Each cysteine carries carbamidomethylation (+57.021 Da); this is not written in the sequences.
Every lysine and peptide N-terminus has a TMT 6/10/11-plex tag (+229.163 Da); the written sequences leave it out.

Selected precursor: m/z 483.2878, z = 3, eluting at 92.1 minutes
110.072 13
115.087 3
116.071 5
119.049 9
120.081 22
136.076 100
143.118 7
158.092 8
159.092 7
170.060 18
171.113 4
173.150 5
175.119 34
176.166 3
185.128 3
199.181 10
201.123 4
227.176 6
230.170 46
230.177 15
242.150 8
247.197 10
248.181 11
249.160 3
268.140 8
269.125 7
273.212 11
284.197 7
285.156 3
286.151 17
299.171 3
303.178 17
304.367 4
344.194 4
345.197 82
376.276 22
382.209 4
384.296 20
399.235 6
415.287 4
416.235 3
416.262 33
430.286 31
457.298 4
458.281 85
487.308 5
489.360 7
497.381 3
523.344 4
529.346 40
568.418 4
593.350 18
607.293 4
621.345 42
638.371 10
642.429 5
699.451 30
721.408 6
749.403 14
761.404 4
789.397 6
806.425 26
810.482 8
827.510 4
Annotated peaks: y1 175.119, y2 303.178, y3 416.262, y4 529.346, y5 642.429, y6 699.451, y7 827.510, b1 345.197, b2 458.281, b3 621.345, b4 749.403, b5 806.425, y1-17 158.092, y2-17 286.151, y3-17 399.235, y7-17 810.482, b5-17 789.397, a2 430.286, a3 593.350, a4 721.408, internal GL-28 143.118, internal GL 171.113, internal LL-28 199.181, internal LL 227.176, internal LQ 242.150, internal GLL 284.197, internal QGL 299.171, imm Y 136.076, intact tag 230.170
What it could be:
1) DLYQGLLLQR (0.99)
Formula: C63[13C]4H111N16[15N]O18; Calculated monoisotopic mass: 1446.8398 Da; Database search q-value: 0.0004; Protein: E3 ubiquitin-protein ligase RNF213 (RNF213, Q63HN8); Organism: Homo sapiens; Measured neutral mass: 1446.842 Da; Stretches of unproven order: none

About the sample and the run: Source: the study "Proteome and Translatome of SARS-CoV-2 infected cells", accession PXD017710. Organism(s): Homo sapiens. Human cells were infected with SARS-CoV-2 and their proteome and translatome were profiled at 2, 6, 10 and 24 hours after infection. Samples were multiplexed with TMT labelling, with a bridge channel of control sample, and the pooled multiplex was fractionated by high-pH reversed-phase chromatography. Conditions of this sample: run type: fraction series; material: cells; fraction: 5. Proteins were subjected to digestion with trypsin. The measurements used Q Exactive HF as the mass spectrometer and HCD for fragmentation.